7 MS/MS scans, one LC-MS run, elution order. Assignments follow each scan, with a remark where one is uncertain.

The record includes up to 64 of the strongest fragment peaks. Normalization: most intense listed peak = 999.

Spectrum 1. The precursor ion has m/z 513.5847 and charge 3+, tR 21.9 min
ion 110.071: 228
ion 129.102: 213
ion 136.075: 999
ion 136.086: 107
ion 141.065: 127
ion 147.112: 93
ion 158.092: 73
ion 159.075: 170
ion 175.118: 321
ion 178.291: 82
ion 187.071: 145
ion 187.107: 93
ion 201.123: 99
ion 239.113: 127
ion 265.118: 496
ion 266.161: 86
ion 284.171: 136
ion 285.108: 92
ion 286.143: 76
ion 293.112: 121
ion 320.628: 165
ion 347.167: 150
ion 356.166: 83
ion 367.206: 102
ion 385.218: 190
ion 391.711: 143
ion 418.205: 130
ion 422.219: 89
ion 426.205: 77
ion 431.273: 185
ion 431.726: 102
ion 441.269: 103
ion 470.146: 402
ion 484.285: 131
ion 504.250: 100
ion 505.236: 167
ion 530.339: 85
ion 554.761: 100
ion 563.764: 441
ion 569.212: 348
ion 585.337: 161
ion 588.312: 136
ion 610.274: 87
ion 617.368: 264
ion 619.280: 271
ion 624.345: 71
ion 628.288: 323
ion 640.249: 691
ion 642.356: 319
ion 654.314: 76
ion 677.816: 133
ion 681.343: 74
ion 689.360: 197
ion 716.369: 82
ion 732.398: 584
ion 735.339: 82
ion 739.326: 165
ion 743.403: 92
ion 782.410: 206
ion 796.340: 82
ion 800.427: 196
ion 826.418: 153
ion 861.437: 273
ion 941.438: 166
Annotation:
y_1+ +K	147.112
y_2+ +H	284.171
y_3+ +T	385.218
y_4+ +V	484.285
y_5+ +T	585.337
y_6+ +G	642.356
y_7+ +T	743.403
y_8+ +G	800.427
b_3+ +[Carbamidomethyl]-C[Carbamidomethyl]DH	470.146
b_4+ +V	569.212
b_4++	285.108
b_5+ +A	640.249
b_5++	320.628
b_7+ +VG	796.340
b_12++	628.288
y_1-H2O+	129.102
y_2-H2O+	266.161
y_3-H2O+	367.206
y_6-H2O+	624.345
y_8-H2O+	782.410
y_8-H2O++	391.711
b_12-H2O++	619.280
imm H	110.071
Putative peptide: [Carbamidomethyl]-C[Carbamidomethyl]DHVAVGTGTVTHK, tentative, 40% or C[Carbamidomethyl]DH[Carbamidomethyl]VAVGTGTVTHK, doubtful, 30%
The peaks do not settle the modification site.

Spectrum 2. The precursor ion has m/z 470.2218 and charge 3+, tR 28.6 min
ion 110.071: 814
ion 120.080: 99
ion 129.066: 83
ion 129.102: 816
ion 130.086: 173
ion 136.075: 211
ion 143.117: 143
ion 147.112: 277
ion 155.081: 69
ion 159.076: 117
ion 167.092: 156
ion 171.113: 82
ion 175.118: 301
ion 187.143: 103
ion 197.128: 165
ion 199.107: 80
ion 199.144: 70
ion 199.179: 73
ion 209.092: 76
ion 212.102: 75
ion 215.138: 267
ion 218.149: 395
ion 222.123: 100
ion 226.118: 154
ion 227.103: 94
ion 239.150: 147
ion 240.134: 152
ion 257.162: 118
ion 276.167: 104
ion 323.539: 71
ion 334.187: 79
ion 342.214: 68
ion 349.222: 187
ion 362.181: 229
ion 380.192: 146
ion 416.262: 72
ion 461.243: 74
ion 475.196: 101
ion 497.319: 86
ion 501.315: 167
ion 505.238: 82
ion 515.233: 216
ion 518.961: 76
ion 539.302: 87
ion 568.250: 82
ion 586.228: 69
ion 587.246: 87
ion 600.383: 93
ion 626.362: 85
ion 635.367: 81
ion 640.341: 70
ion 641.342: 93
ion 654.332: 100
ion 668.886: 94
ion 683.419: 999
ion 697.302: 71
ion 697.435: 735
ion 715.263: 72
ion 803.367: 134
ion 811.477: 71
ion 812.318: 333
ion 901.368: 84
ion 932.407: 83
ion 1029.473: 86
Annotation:
y_1+ +K	147.112
y_2+ +A	218.149
y_3++ +D	167.092
y_6+ +FH[Carbamidomethyl]E	803.367
y_7+ +E	932.407
y_8+ +P	1029.473
y_8++	515.233
b_3+ +ELH	380.192
y_1-H2O+	129.102
y_1-NH3+	130.086
b_3-H2O+	362.181
b_9-H2O++	587.246
a_2+	215.138
int. PEFH[Carbamidomethyl]	568.250
int. FH[Carbamidomethyl]ED	586.228
int. PEFH[Carbamidomethyl]ED	812.318
imm H	110.071
imm F	120.080
Putative peptide: ELHPEFH[Carbamidomethyl]EDAK, tentative, 60% or ELHPEFHE[Carbamidomethyl]DAK, doubtful, 10%
The peaks do not settle the modification site.

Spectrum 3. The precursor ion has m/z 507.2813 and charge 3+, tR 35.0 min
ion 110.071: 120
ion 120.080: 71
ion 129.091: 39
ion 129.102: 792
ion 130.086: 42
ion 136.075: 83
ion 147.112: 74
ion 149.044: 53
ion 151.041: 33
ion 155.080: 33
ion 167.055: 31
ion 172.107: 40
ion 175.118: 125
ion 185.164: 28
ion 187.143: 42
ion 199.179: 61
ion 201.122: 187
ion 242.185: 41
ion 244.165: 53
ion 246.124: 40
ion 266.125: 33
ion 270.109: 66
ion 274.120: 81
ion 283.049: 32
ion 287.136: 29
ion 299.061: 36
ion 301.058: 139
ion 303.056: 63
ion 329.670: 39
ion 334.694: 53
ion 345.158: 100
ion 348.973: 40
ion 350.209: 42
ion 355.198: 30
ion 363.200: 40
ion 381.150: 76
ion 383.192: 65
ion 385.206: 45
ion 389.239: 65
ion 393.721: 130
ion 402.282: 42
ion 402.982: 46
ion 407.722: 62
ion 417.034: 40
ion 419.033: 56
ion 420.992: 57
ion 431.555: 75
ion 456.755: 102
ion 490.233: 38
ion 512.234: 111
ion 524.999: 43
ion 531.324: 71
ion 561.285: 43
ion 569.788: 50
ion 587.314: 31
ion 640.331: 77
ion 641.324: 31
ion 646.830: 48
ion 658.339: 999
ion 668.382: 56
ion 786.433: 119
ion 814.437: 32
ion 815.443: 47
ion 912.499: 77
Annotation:
y_1+ +R	175.118
y_3+ +VK	402.282
y_4+ +E	531.324
y_5+ +H	668.382
y_5++	334.694
y_6+ +F	815.443
y_7+ +P	912.499
y_7++	456.755
y_10++ +HQD	646.830
y_10+++	431.555
y_9-NH3++	569.788
a_2+	199.179
imm H	110.071
imm F	120.080
Putative peptide: LIHQDPFHEVKR at M+1, fairly confident, 90%
Modifications: none

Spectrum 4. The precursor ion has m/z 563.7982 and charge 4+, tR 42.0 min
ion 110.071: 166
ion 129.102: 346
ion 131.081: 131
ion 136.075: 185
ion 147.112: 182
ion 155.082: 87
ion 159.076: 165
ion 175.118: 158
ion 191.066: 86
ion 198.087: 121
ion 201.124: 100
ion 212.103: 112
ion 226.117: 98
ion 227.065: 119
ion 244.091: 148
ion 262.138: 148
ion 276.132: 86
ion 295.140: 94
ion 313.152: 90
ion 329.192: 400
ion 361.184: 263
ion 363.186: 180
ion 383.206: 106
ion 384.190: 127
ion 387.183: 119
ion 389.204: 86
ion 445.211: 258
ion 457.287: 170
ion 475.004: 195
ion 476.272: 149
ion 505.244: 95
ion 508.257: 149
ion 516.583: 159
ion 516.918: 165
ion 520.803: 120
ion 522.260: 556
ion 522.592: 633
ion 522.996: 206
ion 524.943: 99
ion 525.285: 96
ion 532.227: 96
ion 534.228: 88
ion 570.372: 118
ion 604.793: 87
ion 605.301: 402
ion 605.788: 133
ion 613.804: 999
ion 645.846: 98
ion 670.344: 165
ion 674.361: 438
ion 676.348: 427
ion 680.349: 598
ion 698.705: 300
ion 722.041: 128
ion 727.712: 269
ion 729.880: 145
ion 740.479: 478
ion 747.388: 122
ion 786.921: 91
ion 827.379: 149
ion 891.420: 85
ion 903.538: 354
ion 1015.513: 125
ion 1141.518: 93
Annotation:
y_1+ +R	175.118
y_3+ +PG	329.192
y_4+ +K	457.287
y_5+ +I	570.372
y_7+ +GL	740.479
y_8+ +Y	903.538
y_9++ +H	520.803
y_11++ +SY	645.846
y_12++ +G	674.361
y_14++ +PQ	786.921
y_14+++	524.943
y_19+++	698.705
y_20+++ +S	727.712
b_2+ +AS	159.076
b_4+ +GP	313.152
b_7+ +RPN	680.349
b_8++ +P	389.204
y_13-NH3++	729.880
b_3-H2O+	198.087
b_4-H2O+	295.140
a_2+	131.081
imm H	110.071
imm Y	136.075
Putative peptide: ASGPRPNPQGSYHYGLIKPGR, confident, 99%
Modifications: none
Mass error: +1.2 ppm

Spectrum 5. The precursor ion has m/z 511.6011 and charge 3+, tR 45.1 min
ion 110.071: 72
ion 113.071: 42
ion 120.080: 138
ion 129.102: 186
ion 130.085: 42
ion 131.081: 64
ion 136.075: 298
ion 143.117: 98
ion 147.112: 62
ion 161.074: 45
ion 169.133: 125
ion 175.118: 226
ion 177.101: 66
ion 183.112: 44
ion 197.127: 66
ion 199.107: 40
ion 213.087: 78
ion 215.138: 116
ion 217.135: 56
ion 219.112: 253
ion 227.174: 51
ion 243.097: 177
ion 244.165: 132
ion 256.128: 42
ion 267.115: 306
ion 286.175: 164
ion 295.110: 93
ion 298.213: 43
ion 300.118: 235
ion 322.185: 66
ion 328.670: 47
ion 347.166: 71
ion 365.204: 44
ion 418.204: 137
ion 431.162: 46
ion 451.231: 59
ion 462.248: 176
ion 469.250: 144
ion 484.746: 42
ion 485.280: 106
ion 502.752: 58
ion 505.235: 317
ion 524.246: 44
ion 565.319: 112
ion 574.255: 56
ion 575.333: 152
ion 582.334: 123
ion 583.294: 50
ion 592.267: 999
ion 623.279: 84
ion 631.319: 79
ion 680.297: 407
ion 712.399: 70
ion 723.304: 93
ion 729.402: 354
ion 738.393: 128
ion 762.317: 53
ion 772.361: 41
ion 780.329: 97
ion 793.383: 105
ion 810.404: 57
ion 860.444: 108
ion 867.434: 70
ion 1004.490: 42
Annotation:
y_1+ +R	175.118
y_4+ +GMV	462.248
y_5+ +I	575.333
y_6+ +Y	738.393
y_7+ +E	867.434
y_8+ +H	1004.490
y_8++	502.752
y_10++ +KE	631.319
a_1+	131.081
a_2+	244.165
imm H	110.071
imm Y	136.075
Putative peptide: [Carbamidomethyl]-TLKEHEYIGMVR, tentative, 40% or TLKE[Carbamidomethyl]HEYIGMVR, doubtful, 15%
The peaks do not settle the modification site.

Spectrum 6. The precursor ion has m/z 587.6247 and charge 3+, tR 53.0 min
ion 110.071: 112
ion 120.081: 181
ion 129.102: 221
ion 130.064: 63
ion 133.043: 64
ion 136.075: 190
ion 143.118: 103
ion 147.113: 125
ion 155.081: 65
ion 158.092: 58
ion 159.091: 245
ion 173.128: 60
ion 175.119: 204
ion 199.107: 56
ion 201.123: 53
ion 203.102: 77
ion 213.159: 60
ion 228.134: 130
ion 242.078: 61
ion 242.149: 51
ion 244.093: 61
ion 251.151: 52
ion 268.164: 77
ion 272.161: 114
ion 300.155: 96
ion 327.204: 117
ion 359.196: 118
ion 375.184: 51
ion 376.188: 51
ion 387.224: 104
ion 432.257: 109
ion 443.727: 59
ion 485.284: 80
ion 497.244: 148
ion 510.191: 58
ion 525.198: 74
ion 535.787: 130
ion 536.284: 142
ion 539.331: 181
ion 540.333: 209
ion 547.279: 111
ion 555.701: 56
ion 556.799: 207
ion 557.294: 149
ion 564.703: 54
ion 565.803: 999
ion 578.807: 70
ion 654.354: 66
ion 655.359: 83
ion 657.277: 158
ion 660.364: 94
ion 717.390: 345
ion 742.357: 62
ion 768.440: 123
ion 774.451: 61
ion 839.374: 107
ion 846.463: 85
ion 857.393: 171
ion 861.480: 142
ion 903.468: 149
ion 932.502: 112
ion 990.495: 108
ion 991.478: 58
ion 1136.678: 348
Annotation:
y_1+ +R	175.119
y_3+ +KE	432.257
y_4+ +D	547.279
y_5+ +I	660.364
y_6+ +G	717.390
y_6++	359.196
y_7+ +W	903.468
y_8+ +S	990.495
b_4+	497.244
b_5+ +C[Carbamidomethyl]	657.277
b_7+ +LS	857.393
y_1-NH3+	158.092
y_7-NH3++	443.727
b_7-H2O+	839.374
imm C(cam)	133.043
imm W	159.091
Putative peptide: RNPEC[Carbamidomethyl]LSWGIDKER at M+1, confident, 99%
Modifications: carbamidomethylation on C5

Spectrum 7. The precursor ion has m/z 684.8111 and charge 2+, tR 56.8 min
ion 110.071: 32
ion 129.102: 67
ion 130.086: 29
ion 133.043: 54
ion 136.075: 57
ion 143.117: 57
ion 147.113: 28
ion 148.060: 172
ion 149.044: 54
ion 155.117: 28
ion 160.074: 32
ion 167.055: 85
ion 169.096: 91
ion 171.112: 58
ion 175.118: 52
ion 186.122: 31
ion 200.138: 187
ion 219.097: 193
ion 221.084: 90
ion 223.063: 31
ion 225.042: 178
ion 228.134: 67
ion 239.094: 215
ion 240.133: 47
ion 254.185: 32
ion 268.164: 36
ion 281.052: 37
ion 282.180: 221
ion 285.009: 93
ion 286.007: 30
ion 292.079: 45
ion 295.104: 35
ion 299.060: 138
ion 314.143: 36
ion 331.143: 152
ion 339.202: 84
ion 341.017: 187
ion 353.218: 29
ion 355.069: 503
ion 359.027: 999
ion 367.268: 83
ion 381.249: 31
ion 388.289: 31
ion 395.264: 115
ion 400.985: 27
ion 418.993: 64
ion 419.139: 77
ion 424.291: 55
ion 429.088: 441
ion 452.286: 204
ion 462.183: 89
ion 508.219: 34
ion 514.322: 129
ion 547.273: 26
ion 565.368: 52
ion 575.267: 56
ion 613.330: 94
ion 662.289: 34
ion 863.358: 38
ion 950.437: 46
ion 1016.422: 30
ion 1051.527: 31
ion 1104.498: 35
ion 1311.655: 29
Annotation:
y_1+ +E	148.060
y_2+ +A	219.097
b_2+ +AV	171.112
b_3+ +C[Carbamidomethyl]	331.143
b_4+ +M	462.183
b_5+ +I	575.267
b_6+ +S	662.289
b_8+ +NS	863.358
a_2+	143.117
a_5+	547.273
imm C(cam)	133.043
Putative peptide: AVC[Carbamidomethyl]MISNSTSVAE, fairly confident, 90%
Modifications: carbamidomethylation on C3
Mass error: +1.1 ppm

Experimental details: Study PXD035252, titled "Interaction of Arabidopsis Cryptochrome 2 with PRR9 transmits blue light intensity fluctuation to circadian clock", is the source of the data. The analysed material came from Arabidopsis thaliana. The study asks how blue light intensity reaches the Arabidopsis circadian clock, showing that CRY2 binds the clock protein PRR9 and limits its phosphorylation. Immunoprecipitation-mass spectrometry of PRR9-GFP from blue-light-exposed transgenic seedlings, in biological replicates, was used to map in vivo PRR9 phosphorylation sites. Two-week-old PRR9:PRR9-GFP seedlings, 5 h blue light; GFP-Trap immunoprecipitation, on-bead trypsin digestion; 20 cm EASY-Spray C18 nanoLC, 75 min gradient; Orbitrap Fusion Lumos DDA with HCD; Proteome Discoverer 2.4 with phosphorylation as variable modification. Sample conditions: genotype: PRR9:PRR9-GFP transgenic; material: seedlings; treatment: blue light 40 µmol m-2 s-1; time: 5 h blue light from ZT0 (ZT5); medium: MS medium with 3% sucrose; extract: GFP-Trap immunoprecipitation of PRR9-GFP, on-bead trypsin digest. Digestion of the proteins employed trypsin. Spectra were acquired by HCD fragmentation; the instrument was Orbitrap Fusion Lumos.